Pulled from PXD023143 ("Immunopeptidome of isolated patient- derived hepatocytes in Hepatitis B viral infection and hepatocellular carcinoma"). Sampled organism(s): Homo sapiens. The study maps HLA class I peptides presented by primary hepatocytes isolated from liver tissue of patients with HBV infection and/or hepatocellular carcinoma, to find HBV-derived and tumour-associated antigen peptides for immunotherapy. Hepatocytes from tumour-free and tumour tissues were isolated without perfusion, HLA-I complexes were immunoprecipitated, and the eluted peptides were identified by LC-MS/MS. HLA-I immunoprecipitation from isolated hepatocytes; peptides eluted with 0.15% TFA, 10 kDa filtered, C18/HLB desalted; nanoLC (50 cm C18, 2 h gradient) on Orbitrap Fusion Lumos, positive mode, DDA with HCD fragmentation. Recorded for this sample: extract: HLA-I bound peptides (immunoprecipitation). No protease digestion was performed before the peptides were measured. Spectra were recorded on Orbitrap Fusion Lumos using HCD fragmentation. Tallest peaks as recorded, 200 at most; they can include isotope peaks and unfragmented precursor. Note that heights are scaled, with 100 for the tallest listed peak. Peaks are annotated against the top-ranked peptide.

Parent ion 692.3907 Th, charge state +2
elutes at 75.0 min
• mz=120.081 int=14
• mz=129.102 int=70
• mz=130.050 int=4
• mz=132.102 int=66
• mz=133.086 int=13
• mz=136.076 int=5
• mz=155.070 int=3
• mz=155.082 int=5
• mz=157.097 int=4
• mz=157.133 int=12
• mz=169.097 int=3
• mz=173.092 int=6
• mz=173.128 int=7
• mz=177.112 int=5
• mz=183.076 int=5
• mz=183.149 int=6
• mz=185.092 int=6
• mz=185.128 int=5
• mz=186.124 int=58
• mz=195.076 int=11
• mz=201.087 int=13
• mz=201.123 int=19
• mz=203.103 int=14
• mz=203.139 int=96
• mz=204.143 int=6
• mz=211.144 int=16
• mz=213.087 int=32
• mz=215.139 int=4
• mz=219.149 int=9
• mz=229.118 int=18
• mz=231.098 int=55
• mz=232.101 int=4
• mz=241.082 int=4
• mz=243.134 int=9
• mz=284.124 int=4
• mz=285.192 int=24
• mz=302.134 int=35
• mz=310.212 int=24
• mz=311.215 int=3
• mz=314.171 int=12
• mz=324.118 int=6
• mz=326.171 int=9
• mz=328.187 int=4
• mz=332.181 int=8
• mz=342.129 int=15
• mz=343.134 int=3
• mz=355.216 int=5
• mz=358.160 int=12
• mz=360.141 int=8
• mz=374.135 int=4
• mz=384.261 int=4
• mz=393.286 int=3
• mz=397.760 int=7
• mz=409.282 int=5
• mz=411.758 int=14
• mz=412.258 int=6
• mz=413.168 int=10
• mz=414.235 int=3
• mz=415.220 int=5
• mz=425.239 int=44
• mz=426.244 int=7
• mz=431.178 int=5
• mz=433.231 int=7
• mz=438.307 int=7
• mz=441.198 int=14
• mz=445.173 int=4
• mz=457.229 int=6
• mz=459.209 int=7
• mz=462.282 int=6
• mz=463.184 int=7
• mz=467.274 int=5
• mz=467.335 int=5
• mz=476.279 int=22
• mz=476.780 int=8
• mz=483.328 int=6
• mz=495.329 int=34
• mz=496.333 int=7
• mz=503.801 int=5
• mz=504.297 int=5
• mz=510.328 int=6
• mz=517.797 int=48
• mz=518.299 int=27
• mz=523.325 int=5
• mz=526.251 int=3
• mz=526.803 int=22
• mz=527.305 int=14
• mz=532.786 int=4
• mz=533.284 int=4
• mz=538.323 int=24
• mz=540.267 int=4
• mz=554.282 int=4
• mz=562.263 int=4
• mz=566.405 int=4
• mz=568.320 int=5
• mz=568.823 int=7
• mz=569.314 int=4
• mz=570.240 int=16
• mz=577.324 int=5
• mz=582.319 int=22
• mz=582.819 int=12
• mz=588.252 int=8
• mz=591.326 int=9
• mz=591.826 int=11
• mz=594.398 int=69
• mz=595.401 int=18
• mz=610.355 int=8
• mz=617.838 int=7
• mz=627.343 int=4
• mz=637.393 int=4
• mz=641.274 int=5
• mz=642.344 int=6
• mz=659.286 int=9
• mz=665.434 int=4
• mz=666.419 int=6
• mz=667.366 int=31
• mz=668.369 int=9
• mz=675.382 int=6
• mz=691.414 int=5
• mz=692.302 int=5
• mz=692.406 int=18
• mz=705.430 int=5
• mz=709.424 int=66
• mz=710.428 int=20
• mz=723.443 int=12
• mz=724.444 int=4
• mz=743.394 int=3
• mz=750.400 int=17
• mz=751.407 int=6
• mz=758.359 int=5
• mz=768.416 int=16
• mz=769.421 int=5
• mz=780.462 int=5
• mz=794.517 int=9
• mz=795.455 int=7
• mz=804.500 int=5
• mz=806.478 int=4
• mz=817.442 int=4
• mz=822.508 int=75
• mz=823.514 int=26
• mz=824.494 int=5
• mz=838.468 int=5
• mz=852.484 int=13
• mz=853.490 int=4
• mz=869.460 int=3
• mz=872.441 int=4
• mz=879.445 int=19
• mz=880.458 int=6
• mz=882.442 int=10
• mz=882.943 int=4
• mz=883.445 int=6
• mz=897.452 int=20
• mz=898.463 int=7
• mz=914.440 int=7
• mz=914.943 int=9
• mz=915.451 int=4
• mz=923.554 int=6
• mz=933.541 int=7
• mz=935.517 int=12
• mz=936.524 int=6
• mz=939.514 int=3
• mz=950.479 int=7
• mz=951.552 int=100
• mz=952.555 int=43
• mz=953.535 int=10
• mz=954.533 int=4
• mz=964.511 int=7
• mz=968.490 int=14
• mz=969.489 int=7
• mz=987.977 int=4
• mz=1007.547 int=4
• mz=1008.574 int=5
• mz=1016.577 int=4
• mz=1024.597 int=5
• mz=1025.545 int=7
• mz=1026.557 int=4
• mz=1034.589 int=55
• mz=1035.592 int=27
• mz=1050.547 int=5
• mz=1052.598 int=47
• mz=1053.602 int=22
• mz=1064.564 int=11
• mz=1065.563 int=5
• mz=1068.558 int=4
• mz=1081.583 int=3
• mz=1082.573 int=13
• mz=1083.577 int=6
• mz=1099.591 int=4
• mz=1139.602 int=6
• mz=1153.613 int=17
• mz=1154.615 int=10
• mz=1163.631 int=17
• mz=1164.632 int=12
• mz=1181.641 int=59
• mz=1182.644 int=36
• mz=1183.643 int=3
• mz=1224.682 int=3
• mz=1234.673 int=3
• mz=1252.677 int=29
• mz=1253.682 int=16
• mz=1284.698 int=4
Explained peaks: 129.102 a2, 132.102 y1, 157.097 b2, 173.092 internal EA-CO, 183.076 internal EA-H2O, 183.149 internal PL-CO, 185.128 y2-H2O, 186.124 internal GK, 201.087 internal EA, 201.123 internal DI-CO, 203.103 internal ET-CO, 203.139 y2, 204.143 y2 M+1, 211.144 internal PL, 213.087 internal ET-H2O, 215.139 internal IE-CO, 229.118 internal DI, 231.098 internal ET, 232.101 internal ET M+1, 243.134 internal IE, 284.124 internal TEA-H2O, 285.192 b3, 302.134 internal TEA, 310.212 internal PLV, 311.215 internal PLV M+1, 314.171 y3-H2O, 328.187 internal LVD, 332.181 y3, 342.129 internal ETE-H2O, 343.134 internal ETE-H2O M+1, 355.216 b7++, 358.160 internal DIE, 360.141 internal ETE, 411.758 b8++, 412.258 b8++ M+1, 415.220 y4-H2O, 425.239 internal PLVD, 426.244 internal PLVD M+1, 431.178 internal ETEA, 433.231 y4, 438.307 internal KPLV, 457.229 internal VDIE, 459.209 internal DIET, 467.274 b9-H2O++, 467.335 a5, 476.279 b9++, 476.780 b9++ M+1, 495.329 b5, 496.333 b5 M+1, 517.797 b10-H2O++, 518.299 b10-H2O++ M+1, 526.803 b10++, 527.305 b10++ M+1, 538.323 internal PLVDI, 566.405 a6, 582.319 b11-H2O++, 582.819 b11-H2O++ M+1, 591.326 b11++, 591.826 b11++ M+1, 594.398 b6, 595.401 b6 M+1, 617.838 b12-H2O++, 667.366 internal PLVDIE, 668.369 internal PLVDIE M+1, 709.424 b7, 710.428 b7 M+1, 794.517 a8, 804.500 b8-H2O, 822.508 b8, 823.514 b8 M+1, 923.554 a9, 933.541 b9-H2O, 951.552 b9, 952.555 b9 M+1, 1024.597 a10, 1034.589 b10-H2O, 1035.592 b10-H2O M+1, 1052.598 b10, 1053.602 b10 M+1, 1081.583 y10-H2O, 1099.591 y10, 1163.631 b11-H2O, 1164.632 b11-H2O M+1, 1181.641 b11, 1182.644 b11 M+1, 1183.643 b11 M+2, 1224.682 a12, 1234.673 b12-H2O, 1252.677 b12, 1253.682 b12 M+1, 1284.698 y12
Putative IDs:
  VGKPLVDIETEAL (near certain)
Modified residues: none; Theoretical neutral mass: 1382.7657 Da; Mass error: +0.8 ppm; Bonds covered: 11 of 12; Taxon: Homo sapiens; Observed mass: 1382.767 Da; Order taken from the database: P4-L5